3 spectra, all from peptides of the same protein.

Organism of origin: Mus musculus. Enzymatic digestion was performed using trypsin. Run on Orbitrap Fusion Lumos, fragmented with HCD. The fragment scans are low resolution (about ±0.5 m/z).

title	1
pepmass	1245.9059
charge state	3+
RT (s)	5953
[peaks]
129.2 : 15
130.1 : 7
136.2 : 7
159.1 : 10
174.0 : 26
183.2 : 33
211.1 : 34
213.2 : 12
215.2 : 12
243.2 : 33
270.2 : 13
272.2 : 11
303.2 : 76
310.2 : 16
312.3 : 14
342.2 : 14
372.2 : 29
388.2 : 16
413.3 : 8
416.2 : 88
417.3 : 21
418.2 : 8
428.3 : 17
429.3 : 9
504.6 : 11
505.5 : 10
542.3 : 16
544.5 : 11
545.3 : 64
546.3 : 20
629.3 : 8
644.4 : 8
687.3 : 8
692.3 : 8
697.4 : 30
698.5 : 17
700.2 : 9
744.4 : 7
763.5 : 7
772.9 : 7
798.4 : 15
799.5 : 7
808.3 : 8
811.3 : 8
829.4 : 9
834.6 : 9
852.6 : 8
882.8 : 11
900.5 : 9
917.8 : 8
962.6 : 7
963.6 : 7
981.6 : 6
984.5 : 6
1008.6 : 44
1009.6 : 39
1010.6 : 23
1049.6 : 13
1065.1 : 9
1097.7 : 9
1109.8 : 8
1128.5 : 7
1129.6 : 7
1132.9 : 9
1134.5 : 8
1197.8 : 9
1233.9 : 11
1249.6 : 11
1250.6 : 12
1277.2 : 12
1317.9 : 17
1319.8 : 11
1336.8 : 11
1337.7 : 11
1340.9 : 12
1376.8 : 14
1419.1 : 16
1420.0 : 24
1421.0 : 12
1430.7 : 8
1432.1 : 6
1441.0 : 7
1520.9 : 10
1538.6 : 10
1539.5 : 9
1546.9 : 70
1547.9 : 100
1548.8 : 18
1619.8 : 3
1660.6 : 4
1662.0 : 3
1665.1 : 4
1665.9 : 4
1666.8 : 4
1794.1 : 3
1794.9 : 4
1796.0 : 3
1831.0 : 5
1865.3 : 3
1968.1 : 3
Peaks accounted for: 416.2 b3; 303.2 b2; 1546.9 y32^2+; 545.3 b4; 174.0 b1; 417.3 b3 M+1; 546.3 b4 M+1; 388.2 a3; 798.4 y25^3+; 129.2 y1-H2O; 1049.6 y11; 1340.9 y28^2+; 504.6 y4; 1249.6 y13; 1337.7 y14 M+1; 1336.8 y14; 159.1 immonium W; 1132.9 y24^2+; 834.6 y8; 692.3 y6; 644.4 b5; 917.8 y29^3+; 763.5 y7; 1441.0 y30^2+; 962.6 y10; 1665.9 y17 M+1; 1794.9 y18 M+1; 1665.1 y17; 1660.6 y34^2+; 1794.1 y18
Proposed peptides: {"[Acetyl]-MELEVPDEAESAEAGAVTAEAAWSAESGAAAGMTQKK": 0.99}

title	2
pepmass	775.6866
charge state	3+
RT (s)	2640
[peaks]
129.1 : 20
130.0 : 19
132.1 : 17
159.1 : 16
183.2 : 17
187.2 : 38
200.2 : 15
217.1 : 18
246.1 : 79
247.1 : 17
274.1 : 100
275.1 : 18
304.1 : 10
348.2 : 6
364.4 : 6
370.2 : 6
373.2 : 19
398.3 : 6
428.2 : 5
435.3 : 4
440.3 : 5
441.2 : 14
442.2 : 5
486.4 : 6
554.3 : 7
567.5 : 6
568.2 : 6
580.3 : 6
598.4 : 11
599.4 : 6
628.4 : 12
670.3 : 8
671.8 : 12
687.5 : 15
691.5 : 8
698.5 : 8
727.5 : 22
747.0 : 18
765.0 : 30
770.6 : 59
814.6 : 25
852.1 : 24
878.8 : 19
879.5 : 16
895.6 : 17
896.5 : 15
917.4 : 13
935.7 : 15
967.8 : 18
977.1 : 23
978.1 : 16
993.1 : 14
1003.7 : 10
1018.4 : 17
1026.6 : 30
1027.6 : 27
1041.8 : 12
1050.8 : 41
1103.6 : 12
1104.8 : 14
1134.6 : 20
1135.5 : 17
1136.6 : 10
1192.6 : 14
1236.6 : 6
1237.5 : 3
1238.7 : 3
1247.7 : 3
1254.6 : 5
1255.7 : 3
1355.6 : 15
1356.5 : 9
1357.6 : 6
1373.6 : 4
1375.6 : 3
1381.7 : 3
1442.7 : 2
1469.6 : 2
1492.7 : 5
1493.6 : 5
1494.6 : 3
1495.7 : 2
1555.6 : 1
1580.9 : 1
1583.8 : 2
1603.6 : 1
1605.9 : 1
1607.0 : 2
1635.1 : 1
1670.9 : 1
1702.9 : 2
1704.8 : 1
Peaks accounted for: 274.1 b2; 246.1 a2; 187.2 b3^2+; 1026.6 y19^2+; 852.1 y16^2+ or b15^2+; 977.1 y18^2+; 373.2 b3; 217.1 y2-H2O; 747.0 y14^2+ or y20^3+; 895.6 y17^2+; 159.1 immonium W; 1355.6 y13; 1192.6 y12; 1103.6 b20^2+; 304.1 y3-H2O; 1356.5 y13 M+1; 567.5 b9^2+; 1492.7 y14; 1493.6 y14 M+1; 1605.9 y15
Proposed peptides: {"SWVYSPLHYSARPASDGESDT": 0.99}

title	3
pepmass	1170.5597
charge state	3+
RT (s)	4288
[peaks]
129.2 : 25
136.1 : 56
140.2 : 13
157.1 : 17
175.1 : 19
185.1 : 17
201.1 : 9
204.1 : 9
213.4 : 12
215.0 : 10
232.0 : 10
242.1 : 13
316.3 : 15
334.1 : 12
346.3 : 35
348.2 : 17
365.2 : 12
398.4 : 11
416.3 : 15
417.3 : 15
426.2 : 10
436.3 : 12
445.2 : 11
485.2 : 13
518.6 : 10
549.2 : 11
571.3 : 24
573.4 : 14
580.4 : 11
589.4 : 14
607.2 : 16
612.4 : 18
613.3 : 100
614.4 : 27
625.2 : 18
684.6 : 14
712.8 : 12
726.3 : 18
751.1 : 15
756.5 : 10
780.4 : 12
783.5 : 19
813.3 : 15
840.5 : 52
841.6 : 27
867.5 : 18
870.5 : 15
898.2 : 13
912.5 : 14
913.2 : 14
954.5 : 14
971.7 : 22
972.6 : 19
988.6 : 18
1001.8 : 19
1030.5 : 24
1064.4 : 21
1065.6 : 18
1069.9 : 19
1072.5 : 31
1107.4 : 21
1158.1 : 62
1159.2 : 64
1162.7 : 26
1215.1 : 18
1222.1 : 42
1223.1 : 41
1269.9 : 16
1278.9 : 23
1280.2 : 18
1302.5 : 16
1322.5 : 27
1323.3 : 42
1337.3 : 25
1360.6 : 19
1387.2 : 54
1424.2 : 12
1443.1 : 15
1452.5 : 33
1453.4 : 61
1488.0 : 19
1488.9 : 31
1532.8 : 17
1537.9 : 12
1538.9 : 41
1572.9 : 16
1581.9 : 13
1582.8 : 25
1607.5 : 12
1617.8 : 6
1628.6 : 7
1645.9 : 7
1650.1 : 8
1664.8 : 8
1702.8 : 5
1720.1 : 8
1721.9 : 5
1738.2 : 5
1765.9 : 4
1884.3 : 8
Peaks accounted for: 613.3 y6; 1158.1 y24^2+; 136.1 immonium Y; 840.5 y9; 1222.1 y25^2+; 346.3 y3; 1452.5 y29^2+; 1488.9 b30-H2O^2+; 1072.5 y11; 841.6 y9 M+1; 614.4 y6 M+1; 1322.5 y27^2+; 1582.8 b32^2+; 1278.9 y26^2+; 971.7 y10; 783.5 y8; 1488.0 y30^2+; 175.1 y1; 726.3 y7; 867.5 b8; 185.1 b2; 157.1 a2 or y1-H2O; 348.2 b3; 1532.8 y15; 1572.9 y32-H2O^2+; 1302.5 y13; 607.2 b6; 954.5 b9 or y10-NH3; 1581.9 y32^2+; 445.2 y4; 215.0 y2-NH3; 232.0 y2; 1664.8 b17; 1720.1 y34^2+; 1645.9 y16; 1628.6 y16-NH3; 1765.9 a18
Proposed peptides: {"ALYSTAMESIQGGAARGEAIETDDTMGGIPAVNGR": 0.99}

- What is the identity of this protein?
  Phosphatidylinositol 4-phosphate 5-kinase type-1 gamma (Pip5k1c, O70161).

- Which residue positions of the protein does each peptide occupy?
  MELEVPDEAESAEAGAVTAEAAWSAESGAAAGMTQKK (1-37), ALYSTAMESIQGGAARGEAIETDDTMGGIPAVNGR (352-386), SWVYSPLHYSARPASDGESDT (641-661).

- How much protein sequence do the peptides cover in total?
  14% coverage, from 93 of 661 residues.